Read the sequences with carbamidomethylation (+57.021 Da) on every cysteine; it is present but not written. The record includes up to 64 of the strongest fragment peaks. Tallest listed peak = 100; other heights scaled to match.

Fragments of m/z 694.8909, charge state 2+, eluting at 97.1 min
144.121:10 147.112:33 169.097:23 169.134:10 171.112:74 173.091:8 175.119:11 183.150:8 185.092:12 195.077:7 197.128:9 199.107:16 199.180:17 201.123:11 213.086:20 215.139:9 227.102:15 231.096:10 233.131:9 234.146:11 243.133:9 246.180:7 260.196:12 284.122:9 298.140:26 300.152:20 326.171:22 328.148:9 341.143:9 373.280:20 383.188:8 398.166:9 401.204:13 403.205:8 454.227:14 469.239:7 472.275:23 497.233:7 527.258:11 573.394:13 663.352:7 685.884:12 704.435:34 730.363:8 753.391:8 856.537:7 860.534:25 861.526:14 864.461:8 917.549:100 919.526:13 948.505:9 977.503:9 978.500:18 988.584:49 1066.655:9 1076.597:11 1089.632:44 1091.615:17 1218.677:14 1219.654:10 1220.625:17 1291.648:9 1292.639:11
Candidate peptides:
- GIETAGGVMTVLIK (about even, 50%)
- GLETAGGVMTVLIK (about even, 50%)
I/L variants: identical fragment masses.
Assignments for the leading candidate: [(147.112, "y1"), (171.112, "b2"), (173.091, "internal TA"), (201.123, "internal TV"), (213.086, "internal ET-18"), (215.139, "internal IE-28"), (231.096, "internal ET"), (243.133, "internal IE"), (260.196, "y2"), (300.152, "b3"), (373.280, "y3"), (383.188, "b4-18"), (401.204, "b4"), (454.227, "b5-18"), (573.394, "y5"), (685.884, "precursor-18^2"), (704.435, "y6"), (860.534, "y8"), (917.549, "y9"), (988.584, "y10"), (1089.632, "y11"), (1218.677, "y12")]

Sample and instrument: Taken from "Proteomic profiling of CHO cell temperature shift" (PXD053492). Sample organism: Cricetulus griseus. Conditions of this sample: strain: CHO-K1 (monoclonal antibody producing); material: cells; medium: SFM-II; treatment: temperature shift to 31 °C. Digestion enzyme: trypsin. Fragmentation was carried out by HCD, with Orbitrap Eclipse as the instrument.